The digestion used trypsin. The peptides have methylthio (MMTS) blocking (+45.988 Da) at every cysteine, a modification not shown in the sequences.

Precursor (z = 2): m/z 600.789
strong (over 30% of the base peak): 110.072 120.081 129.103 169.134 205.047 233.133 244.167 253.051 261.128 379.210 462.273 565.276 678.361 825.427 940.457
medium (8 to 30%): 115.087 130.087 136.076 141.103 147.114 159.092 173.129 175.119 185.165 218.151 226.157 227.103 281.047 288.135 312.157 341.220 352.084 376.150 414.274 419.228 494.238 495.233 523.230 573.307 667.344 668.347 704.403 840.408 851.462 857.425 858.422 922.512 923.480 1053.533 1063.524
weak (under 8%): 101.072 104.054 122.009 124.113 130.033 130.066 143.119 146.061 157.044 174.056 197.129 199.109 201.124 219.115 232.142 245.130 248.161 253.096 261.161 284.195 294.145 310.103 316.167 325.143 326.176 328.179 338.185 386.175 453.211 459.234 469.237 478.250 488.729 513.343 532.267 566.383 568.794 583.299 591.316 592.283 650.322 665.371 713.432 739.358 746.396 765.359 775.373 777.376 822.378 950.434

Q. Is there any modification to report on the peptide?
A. Yes, it has oxidation on M1.

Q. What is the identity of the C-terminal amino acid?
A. Arginine, written R.

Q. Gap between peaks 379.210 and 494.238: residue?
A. Gap of 115.028 observed, consistent with residue mass 115.027 for aspartate (D).

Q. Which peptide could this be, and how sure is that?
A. M(ox)LDFLADFGR
Confidence: 0.99
Other possibilities: none found

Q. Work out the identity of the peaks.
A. 104.054 -> immonium M; 120.081 -> immonium F; 175.119 -> y1; 197.129 -> b2-CH4SO; 232.142 -> y2; 233.133 -> a2; 261.128 -> b2; 312.157 -> b3-CH4SO; 379.210 -> y3; 494.238 -> y4; 495.233 -> a4; 523.230 -> b4; 565.276 -> y5; 568.794 -> prec-CH4SO^2; 592.283 -> prec-NH3^2; 678.361 -> y6; 822.378 -> b7; 825.427 -> y7; 940.457 -> y8; 1053.533 -> y9